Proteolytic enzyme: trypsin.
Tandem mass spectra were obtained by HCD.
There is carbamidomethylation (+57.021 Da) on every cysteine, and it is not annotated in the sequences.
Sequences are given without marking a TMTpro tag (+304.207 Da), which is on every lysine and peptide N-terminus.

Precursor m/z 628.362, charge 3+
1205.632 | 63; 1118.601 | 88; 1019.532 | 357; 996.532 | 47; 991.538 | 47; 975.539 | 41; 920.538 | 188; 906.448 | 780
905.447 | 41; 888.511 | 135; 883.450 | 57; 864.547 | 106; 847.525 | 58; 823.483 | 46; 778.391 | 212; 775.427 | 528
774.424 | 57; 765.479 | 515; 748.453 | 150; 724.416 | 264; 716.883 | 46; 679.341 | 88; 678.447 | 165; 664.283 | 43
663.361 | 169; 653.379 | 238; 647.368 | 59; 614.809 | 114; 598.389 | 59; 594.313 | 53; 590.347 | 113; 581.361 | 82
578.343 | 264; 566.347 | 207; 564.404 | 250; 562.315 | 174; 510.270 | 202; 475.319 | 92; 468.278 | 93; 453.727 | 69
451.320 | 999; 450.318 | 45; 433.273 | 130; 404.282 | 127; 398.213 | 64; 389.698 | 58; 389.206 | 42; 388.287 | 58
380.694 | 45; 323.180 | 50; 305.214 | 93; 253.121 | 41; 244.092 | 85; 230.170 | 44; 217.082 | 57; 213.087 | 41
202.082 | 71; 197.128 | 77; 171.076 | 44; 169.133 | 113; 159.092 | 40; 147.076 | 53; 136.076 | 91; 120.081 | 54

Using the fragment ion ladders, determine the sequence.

The precursor's neutral mass is 1882.064 Da, given m/z 628.362 and charge 3+.

y series (read from the C-terminus; start 19.018, water plus a proton):
y1 451.320: +432.302 = K(+304.21)
y2 564.404: +113.084 = L/I
y3 678.447: +114.043 = N
y4 765.479: +87.032 = S
y5 864.547: +99.068 = V
What remains between the final y ion and the whole peptide (MH+)? 1018.52 = residues not identified by this step

b ladder as read from the N-terminus, with a proton (1.007) as the base:
b1 433.273: +432.266 = Q with the terminal +304.21
b2 562.315: +129.042 = E
b3 663.361: +101.046 = T
b4 778.391: +115.030 = D
b5 906.448: +128.057 = Q
b6 1019.532: +113.084 = L/I
b7 1118.601: +99.069 = V
b8 1205.632: +87.031 = S
Gap between the last b ion and the whole peptide (MH+, less water): 659.43 = residues not identified by this step

Peptide matched to the spectrum: QETDQLVSNLK, computed mass 1882.066 Da. Note that the steps do not separate L from I.

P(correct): 0.99
Annotation: 451.320 = y1, 564.404 = y2, 678.447 = y3, 765.479 = y4, 864.547 = y5, 433.273 = b1, 562.315 = b2, 663.361 = b3, 778.391 = b4, 906.448 = b5, 1019.532 = b6, 1118.601 = b7, 1205.632 = b8, 748.453 = y4-NH3, 847.525 = y5-NH3, 991.538 = a6, 202.082 = internal-SN, 217.082 = internal-TD, 244.092 = internal-DQ, 305.214 = tag ion